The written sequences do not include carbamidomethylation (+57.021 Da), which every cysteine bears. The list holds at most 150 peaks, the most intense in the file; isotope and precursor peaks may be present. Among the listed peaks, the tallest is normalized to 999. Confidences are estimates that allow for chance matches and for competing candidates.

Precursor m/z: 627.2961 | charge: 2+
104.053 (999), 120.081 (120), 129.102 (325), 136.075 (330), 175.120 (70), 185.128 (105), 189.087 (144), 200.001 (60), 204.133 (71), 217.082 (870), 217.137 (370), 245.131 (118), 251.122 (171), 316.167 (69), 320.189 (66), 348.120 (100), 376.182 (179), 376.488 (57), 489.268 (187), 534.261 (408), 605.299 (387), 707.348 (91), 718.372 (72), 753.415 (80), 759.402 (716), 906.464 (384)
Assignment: TDMFGGGVIGDGK 99%
Error: +1.5 ppm; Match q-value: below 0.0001; From protein: Transcription regulator, TrmB (NVIE_007550, A0A060HHE0); Species: Nitrososphaera viennensis; Observed mass: 1252.578 Da
Marked peaks:
- 104.053: imm M
- 120.081: imm F
- 129.102: y1-H2O
- 189.087: a2
- 204.133: y2
- 217.082: b2
- 348.120: b3
- 376.182: y4
- 489.268: y5
- 759.402: y9
- 906.464: y10

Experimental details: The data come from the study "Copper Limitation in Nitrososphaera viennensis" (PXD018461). Source organism: Nitrososphaera viennensis EN76. The sample: strain: EN76; material: cells; treatment: copper limitation (TETA chelator); time: 13 days; extract: TRIzol protein extract. Digestion of the proteins employed trypsin. For these measurements the instrument was Q Exactive Plus. Peaks come from MaxQuant's processed lists, in which most multiply charged fragments are given as 1+.